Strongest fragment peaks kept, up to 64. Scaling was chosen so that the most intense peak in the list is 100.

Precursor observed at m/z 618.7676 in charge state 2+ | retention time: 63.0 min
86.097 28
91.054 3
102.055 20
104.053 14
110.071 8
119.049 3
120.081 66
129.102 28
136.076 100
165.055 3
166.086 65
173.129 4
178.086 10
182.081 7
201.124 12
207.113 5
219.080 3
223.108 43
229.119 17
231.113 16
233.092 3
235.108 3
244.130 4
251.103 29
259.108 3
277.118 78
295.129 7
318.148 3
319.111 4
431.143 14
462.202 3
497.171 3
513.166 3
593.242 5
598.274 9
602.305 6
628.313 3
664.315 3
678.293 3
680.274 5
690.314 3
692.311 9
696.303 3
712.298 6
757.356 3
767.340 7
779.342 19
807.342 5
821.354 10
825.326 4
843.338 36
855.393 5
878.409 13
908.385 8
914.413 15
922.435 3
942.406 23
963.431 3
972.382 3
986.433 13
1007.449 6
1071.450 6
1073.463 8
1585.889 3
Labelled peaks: 102.06 imm(E), 104.05 imm(M), 120.08 imm(F), 136.08 imm(Y), 166.09 y1, 201.12 int VE-CO, 219.08 int SM, 223.11 a2, 229.12 int VE, 233.09 b2-H2O, 244.13 int DK, 251.10 b2, 277.12 y2-H2O, 295.13 y2, 318.15 int AM(+15.99)V, 462.20 int SMDK, 497.17 b4, 678.29 b6-H2O, 696.30 b6, 779.34 b7-CH4SO, 825.33 b7-H2O, 843.34 b7, 855.39 y7, 878.41 b8-CH4SO, 914.41 a8, 922.44 y8-CH4SO, 942.41 b8, 986.43 y8, 1007.45 b9-CH4SO, 1071.45 b9, 1073.46 y9
Sequence: YSMDKAM(+15.99)VEF
Confidence: 99%
PTMs: oxidation on M7; Chemical formula: C54H81N11O18S2; Precursor mass error: +0.3 ppm; Share of listed intensity explained: 73%; Protein match: E3 SUMO-protein ligase NSE2 (NSMCE2, Q96MF7); Taxon: Homo sapiens; Precursor neutral mass: 1235.521 Da

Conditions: The study covers Homo sapiens and Human immunodeficiency virus 1. Sample conditions: strain: CD4.221-C*12:02; material: B lymphoblastoid cells; treatment: HIV-1 NL4-3 PolV472A infection; genotype: virus Pol V472A mutant; time: 3 days post infection; extract: HLA class I peptides (W6/32 immunoprecipitation); fraction: even fraction pool. The peptides were analyzed without enzymatic digestion. The spectra were recorded on Q Exactive HF.